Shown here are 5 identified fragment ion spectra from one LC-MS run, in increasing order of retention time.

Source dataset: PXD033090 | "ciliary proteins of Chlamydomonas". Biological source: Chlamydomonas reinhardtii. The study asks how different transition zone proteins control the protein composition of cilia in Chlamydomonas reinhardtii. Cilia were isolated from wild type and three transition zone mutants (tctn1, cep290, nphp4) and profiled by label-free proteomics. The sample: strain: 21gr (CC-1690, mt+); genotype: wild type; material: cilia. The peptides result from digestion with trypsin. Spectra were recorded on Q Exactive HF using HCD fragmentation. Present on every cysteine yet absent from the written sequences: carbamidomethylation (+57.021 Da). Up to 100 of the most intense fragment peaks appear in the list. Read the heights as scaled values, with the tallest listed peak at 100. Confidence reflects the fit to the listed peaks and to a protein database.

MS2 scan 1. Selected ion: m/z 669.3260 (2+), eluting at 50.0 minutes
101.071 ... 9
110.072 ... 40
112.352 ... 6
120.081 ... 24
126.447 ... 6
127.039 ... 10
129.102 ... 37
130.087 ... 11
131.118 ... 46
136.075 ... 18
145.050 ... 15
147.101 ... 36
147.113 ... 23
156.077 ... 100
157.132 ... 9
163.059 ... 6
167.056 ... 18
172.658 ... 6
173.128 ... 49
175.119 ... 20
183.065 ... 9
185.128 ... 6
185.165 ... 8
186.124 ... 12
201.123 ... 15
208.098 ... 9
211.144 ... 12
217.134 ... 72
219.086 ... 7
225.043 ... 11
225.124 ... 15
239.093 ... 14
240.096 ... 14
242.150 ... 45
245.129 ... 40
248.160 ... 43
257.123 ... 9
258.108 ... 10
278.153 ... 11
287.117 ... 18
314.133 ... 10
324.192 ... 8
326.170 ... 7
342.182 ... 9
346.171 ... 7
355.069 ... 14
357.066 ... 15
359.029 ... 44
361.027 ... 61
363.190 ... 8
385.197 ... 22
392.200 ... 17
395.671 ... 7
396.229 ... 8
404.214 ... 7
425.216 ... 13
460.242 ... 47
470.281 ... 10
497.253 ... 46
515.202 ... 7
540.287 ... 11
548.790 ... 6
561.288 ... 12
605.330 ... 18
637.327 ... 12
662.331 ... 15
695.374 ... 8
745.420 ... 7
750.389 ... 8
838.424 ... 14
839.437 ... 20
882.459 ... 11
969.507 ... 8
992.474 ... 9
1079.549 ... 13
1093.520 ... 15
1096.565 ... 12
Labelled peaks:
y1+ 147.11
y2+ 248.16
y3+ 363.19
y4+ 460.24
y5+ 561.29
y7+ 745.42
y9+ 992.47
y10+ 1093.52
b2+ 245.13
b3+ 346.17
y1-H2O+ 129.10
y1-NH3+ 130.09
a2+ 217.13
internal TPD 314.13
imm F 120.08
Leading candidate: PFTSCALTPDTK (secure)
Modifications: only the fixed ones; Explained intensity: 25%; Bond coverage: 8 of 11; Residues whose order the peaks leave open: P1-F2, S4-C5, A6-L7

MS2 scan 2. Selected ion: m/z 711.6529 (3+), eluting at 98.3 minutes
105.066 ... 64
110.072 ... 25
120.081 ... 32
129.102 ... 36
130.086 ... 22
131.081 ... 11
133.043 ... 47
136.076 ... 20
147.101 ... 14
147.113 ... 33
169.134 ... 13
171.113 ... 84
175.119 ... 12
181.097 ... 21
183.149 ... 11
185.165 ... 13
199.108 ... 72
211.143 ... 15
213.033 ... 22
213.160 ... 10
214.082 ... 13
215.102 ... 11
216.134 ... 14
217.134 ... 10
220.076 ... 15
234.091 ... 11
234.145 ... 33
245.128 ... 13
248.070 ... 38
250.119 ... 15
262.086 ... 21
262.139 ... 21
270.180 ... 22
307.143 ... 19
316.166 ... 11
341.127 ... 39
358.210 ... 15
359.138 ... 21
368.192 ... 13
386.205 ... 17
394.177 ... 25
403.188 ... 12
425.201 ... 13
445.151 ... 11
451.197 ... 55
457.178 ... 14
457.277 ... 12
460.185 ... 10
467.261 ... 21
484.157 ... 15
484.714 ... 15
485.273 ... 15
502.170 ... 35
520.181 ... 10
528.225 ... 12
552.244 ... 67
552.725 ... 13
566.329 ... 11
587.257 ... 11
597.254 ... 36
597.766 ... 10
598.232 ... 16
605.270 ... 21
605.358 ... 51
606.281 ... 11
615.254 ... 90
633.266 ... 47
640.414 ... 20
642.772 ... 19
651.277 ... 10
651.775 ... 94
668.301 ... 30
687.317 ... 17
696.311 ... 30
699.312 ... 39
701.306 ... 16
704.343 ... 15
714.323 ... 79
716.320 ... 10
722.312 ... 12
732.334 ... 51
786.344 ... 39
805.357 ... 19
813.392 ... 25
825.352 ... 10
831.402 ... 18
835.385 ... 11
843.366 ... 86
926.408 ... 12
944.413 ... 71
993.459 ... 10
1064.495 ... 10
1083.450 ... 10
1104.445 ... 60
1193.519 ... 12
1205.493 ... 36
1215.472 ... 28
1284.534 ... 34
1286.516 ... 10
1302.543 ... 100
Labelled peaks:
y1+ 147.11
y2+ 234.15
y3+ 394.18
y4+ 451.20
y5+ 552.24
y6+ 699.31
y7+ 786.34
y8+ 843.37
y9+ 944.41
y10+ 1104.45
y10++ 552.73
y11+ 1205.49
y12+ 1302.54
y12++ 651.78
y13++ 701.31
b2+ 248.07
b6+ 520.18
b7+ 633.27
b8+ 732.33
b9+ 831.40
y1-H2O+ 129.10
y1-NH3+ 130.09
y2-H2O+ 216.13
y8-H2O+ 825.35
y9-H2O+ 926.41
y12-H2O+ 1284.53
y12-H2O++ 642.77
b5-H2O+ 445.15
b6-H2O+ 502.17
b7-H2O+ 615.25
b8-H2O+ 714.32
b9-H2O+ 813.39
a2+ 220.08
a7+ 605.27
a8+ 704.34
internal GL 171.11
internal PT-H2O 181.10
internal LV-CO 185.17
internal PT 199.11
internal LV 213.16
internal TC-CO 234.09
internal TC 262.09
internal GLV 270.18
internal PTC-H2O 341.13
internal PTC 359.14
internal PTCT 460.19
imm F 120.08
imm C(cam) 133.04
Leading candidate: SCGGTGLVVPTCTGSFTGCSK (secure)
Modifications: only the fixed ones; Explained intensity: 67%; Bond coverage: 16 of 20; Residues whose order the peaks leave open: S1-C2, G3-G6

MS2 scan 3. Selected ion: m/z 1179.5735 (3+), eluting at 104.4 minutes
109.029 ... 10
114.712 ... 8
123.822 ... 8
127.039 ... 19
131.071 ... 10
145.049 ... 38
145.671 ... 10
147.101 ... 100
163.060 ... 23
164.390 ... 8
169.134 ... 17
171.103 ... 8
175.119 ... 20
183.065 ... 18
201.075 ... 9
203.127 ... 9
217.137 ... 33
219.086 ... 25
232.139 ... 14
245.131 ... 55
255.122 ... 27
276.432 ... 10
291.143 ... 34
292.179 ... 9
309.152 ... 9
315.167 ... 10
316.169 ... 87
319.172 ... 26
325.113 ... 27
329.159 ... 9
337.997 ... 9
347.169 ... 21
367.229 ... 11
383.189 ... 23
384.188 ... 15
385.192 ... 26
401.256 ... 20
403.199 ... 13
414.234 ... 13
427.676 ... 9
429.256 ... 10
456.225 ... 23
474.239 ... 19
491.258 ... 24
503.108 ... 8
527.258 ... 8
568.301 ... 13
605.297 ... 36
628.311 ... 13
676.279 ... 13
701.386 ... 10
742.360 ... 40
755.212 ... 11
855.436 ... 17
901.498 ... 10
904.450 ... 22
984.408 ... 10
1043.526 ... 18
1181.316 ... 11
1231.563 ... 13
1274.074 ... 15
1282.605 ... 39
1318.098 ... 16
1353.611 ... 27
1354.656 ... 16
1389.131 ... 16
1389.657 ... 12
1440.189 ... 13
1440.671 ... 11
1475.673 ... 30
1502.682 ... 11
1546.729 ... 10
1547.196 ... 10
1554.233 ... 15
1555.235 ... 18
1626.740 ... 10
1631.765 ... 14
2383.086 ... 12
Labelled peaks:
y1+ 175.12
y2+ 232.14
y3+ 319.17
y5+ 491.26
y6+ 605.30
y7+ 742.36
y8+ 855.44
y10+ 1043.53
y16+ 1631.77
y28++ 1282.61
y29++ 1318.10
y30++ 1353.61
y31++ 1389.13
y35++ 1554.23
b2+ 245.13
b3+ 316.17
b4+ 429.26
b10+ 901.50
y5-NH3+ 474.24
y28-NH3++ 1274.07
a2+ 217.14
a4+ 401.26
internal AATA 315.17
internal MAIS 403.20
Leading candidate: LMAISAATAAAGGSTAGSSTGGLSANQSTTSLHNTASGR isolated at M+1 (probable)
Modifications: none; Explained intensity: 40%; Bond coverage: 16 of 38; Residues whose order the peaks leave open: L1-M2, S5-T8, G12-L23, S24-T29, T30-S31, T35-A36

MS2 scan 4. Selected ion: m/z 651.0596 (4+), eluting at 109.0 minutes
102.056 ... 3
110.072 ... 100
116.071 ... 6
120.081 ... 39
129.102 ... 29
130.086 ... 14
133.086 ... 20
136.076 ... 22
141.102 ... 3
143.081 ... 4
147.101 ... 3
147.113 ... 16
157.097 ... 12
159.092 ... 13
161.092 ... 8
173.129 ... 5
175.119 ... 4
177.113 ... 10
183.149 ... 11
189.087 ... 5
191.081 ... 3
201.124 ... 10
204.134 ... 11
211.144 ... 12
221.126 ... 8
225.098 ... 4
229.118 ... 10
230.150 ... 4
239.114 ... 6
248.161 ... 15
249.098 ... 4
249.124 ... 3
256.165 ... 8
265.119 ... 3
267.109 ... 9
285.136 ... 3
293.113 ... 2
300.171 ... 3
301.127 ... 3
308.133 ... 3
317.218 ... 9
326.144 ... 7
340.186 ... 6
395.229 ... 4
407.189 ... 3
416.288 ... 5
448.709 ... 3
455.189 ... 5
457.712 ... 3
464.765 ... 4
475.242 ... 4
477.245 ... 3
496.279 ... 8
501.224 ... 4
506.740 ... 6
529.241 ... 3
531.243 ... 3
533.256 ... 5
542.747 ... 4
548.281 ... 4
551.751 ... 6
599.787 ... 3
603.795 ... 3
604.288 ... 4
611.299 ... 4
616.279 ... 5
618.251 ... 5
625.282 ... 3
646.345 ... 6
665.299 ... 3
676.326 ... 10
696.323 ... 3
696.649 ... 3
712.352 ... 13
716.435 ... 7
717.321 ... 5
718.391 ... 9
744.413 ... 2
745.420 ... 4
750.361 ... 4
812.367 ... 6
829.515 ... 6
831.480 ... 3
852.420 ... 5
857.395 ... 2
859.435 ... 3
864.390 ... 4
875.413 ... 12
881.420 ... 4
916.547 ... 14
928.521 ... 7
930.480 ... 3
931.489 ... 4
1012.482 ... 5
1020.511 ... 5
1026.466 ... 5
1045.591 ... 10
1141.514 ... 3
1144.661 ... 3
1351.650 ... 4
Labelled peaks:
y1+ 147.11
y2+ 248.16
y3+ 395.23
y4+ 496.28
y5+ 611.30
y6+ 712.35
y7+ 875.41
y8+ 1012.48
y8++ 506.74
y9+ 1141.51
y11+ 1351.65
y11++ 676.33
b2+ 189.09
b3+ 326.14
b4+ 455.19
b5+ 618.25
b6+ 717.32
b7+ 864.39
b8++ 501.22
b9++ 551.75
b10++ 625.28
y1-H2O+ 129.10
y1-NH3+ 130.09
y2-H2O+ 230.15
y2-NH3++ 116.07
y7-H2O+ 857.40
b3-H2O+ 308.13
b9-H2O++ 542.75
b10-H2O++ 616.28
a2+ 161.09
internal PI-CO 183.15
internal PI 211.14
internal TF-CO 221.13
internal SH 225.10
internal HT 239.11
internal HE-H2O 249.10
internal TF 249.12
internal YT 265.12
internal HE 267.11
internal FH 285.14
internal EY 293.11
internal HY 301.13
internal PIE 340.19
internal PIEH 477.25
internal HEYV 529.24
imm E 102.06
imm H 110.07
imm F 120.08
imm Y 136.08
Leading candidate: TSHEYVFHTFPIEHYTDTFTK isolated at M+1 (secure)
Modifications: none; Explained intensity: 62%; Bond coverage: 18 of 20; Residues whose order the peaks leave open: T1-S2, P11-I12

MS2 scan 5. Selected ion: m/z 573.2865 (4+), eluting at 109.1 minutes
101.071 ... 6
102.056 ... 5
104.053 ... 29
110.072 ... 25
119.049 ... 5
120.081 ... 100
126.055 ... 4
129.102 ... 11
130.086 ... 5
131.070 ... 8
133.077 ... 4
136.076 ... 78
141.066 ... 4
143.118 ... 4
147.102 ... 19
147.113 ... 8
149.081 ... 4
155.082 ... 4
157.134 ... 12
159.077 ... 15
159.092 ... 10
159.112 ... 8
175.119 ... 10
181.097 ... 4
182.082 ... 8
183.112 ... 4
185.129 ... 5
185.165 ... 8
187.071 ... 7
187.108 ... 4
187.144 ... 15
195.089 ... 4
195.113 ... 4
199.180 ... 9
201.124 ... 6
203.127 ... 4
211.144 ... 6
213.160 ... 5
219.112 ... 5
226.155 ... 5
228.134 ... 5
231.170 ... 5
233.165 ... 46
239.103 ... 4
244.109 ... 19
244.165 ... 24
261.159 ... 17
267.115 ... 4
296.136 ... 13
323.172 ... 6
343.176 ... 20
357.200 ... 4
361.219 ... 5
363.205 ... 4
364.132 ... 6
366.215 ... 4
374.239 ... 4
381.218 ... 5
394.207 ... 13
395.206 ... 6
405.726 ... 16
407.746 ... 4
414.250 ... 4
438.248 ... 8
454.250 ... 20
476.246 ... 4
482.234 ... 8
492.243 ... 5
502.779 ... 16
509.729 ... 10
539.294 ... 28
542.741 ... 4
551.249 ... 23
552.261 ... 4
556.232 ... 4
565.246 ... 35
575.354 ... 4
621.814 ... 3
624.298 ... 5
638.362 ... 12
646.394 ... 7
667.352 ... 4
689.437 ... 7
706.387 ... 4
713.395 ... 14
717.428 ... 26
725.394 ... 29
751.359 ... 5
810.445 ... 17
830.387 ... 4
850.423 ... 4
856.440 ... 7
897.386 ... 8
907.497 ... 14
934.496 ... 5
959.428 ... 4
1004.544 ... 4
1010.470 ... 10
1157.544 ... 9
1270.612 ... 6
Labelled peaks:
y1+ 147.11
y2+ 244.17
y3+ 381.22
y4+ 438.25
y5+ 539.29
y6+ 638.36
y7+ 725.39
y7++ 363.21
y8+ 856.44
b2+ 261.16
b3+ 374.24
b10+ 1157.54
b11+ 1270.61
y1-H2O+ 129.10
y1-NH3+ 130.09
y2-H2O+ 226.16
a2+ 233.17
internal TG-H2O 141.07
internal TG 159.08
internal SV-CO 159.11
internal VT-H2O 183.11
internal EG 187.07
internal SV 187.11
internal GH 195.09
internal VT 201.12
internal LN 228.13
internal TGH 296.14
internal VTGH 395.21
imm Q 101.07
imm E 102.06
imm M 104.05
imm H 110.07
imm F 120.08
imm Y 136.08
Leading candidate: FLLNMQHSEGIYMSVTGHPK isolated at M+1 (secure)
Modifications: none; Explained intensity: 50%; Bond coverage: 12 of 19; Residues whose order the peaks leave open: F1-L2, N4-G10